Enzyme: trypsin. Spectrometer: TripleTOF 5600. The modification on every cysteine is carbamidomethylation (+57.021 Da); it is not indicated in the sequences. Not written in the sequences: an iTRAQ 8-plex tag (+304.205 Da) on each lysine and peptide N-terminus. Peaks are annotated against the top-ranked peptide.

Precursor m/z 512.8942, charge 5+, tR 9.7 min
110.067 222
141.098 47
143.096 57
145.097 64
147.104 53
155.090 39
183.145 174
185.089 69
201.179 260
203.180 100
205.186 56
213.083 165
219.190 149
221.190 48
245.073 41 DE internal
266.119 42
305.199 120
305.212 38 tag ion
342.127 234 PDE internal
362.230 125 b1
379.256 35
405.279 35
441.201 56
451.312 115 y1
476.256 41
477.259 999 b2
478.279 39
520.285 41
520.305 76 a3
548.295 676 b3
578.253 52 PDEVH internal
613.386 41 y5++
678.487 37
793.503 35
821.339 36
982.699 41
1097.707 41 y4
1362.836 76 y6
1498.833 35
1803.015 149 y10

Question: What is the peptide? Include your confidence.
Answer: GDAPLPDEVHQDVKK
Match confidence: confident, 99%

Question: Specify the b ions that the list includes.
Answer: b1, b2 and b3.